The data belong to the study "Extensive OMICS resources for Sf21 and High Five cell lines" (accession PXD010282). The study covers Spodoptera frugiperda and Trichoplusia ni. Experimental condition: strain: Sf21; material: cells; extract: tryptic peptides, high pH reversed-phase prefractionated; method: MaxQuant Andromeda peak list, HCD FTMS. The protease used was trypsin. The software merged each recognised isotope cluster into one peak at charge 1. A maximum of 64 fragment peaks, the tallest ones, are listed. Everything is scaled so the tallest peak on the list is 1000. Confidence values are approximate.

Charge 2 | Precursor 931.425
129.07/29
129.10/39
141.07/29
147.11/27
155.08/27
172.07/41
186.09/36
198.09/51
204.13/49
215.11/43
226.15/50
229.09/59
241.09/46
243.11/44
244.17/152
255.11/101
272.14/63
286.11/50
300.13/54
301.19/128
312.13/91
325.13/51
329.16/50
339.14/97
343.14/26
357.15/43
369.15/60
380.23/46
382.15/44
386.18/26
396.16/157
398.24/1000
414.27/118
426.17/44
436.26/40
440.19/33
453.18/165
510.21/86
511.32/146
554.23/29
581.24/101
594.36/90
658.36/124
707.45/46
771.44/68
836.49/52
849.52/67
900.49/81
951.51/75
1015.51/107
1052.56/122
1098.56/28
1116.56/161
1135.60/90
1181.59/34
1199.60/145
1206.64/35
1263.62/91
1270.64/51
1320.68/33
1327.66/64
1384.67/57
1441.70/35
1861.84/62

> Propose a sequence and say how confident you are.
GAGGGGGGGAM(+15.99)TDEIM(+15.99)LPGPK
Confidence: almost certain, 99%

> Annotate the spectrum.
398.24 y4 | 453.18 b8-H2O | 1116.56 y10 | 396.16 b7-H2O | 244.17 y2 | 511.32 y5 | 1199.60 y11-CH4SO | 301.19 y3 | 658.36 y6 | 1052.56 y10-CH4SO | 1015.51 y9 | 581.24 b10-H2O | 339.14 b6-H2O | 594.36 y6-CH4SO | 510.21 b9-H2O | 900.49 y8 | 951.51 y9-CH4SO | 771.44 y7 | 1327.66 y13-CH4SO | 272.14 a5 | 1861.84 precursor | 229.09 internal GGGG | 1384.67 y14-CH4SO | 300.13 b5 | 836.49 y8-CH4SO | 1270.64 y12-CH4SO | 226.15 y2-H2O | 329.16 a6 | 380.23 y4-H2O | 707.45 y7-CH4SO | 243.11 b4 | 215.11 a4 | 357.15 b6 | 172.07 internal GGG | 129.10 y1-H2O | 186.09 b3 | 1441.70 y15-CH4SO | 129.07 b2 | 1098.56 y10-H2O | 147.11 y1 | 155.08 internal PG

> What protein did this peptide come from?
Far upstream element-binding protein 1 isoform X3 (LOC118277075, A0A2H1WFS5, Spodoptera frugiperda), residues 195 to 215.